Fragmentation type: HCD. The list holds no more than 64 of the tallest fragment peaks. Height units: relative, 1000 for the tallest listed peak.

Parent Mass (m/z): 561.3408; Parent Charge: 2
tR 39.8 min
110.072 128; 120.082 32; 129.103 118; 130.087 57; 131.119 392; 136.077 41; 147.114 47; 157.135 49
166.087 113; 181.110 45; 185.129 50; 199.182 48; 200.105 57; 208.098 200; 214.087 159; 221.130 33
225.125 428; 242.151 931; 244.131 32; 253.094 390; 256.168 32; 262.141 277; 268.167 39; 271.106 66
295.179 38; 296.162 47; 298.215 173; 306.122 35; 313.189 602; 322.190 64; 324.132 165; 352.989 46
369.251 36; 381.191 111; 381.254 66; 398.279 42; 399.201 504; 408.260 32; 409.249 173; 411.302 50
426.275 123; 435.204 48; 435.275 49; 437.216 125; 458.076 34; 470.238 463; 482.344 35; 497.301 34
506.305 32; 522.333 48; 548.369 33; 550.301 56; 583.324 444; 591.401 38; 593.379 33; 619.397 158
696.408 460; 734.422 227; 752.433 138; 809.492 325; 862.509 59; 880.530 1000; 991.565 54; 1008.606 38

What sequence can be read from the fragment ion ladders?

From precursor m/z 561.3408 and charge 2+, the neutral mass comes to 1120.667 Da.

y series, read from the C-terminus, starting from water plus a proton (19.018):
y1 147.114: +128.096 = K
y2 262.141: +115.027 = D
y3 399.201: +137.060 = H
y4 470.238: +71.037 = A
y5 583.324: +113.086 = L/I
y6 696.408: +113.084 = L/I
y7 809.492: +113.084 = L/I
y8 880.530: +71.038 = A
Step from the last y ion to MH+: 241.14 = a gap (could be L/I + Q, in either order)

b series, read from the N-terminus, starting from a proton (1.007):
b2 242.151: +241.144 = a gap (could be L/I + Q, in either order)
b3 313.189: +71.038 = A
b4 426.275: +113.086 = L/I

What the steps support is <241.144>ALLLAHDK; they leave the rest open. Each L may be isoleucine.

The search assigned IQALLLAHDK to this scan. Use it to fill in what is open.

- IQ: calculated 241.143, observed 241.144
The whole peptide comes to 1120.660 Da, against 1120.667 measured.

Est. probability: 0.99
Fragment annotation: immonium H (110.072), y1-H2O (129.103), y1-NH3 (130.087), y1 (147.114), AL-CO internal (157.135), AL internal (185.129), QA internal (200.105), b2-NH3 (225.125), b2 (242.151), y2-H2O (244.131), HD internal (253.094), y2 (262.141), b3-H2O (295.179), b3-NH3 (296.162), ALL internal (298.215), b3 (313.189), LAH internal (322.190), AHD internal (324.132), y3-H2O (381.191), a4 (398.279), y3 (399.201), b4-H2O (408.260), b4-NH3 (409.249), ALLL internal (411.302), b4 (426.275), LLAH internal (435.275), LAHD internal (437.216), y4 (470.238), b5-NH3 (522.333), y5 (583.324), y6 (696.408), y7 (809.492), y8 (880.530), y9-NH3 (991.565)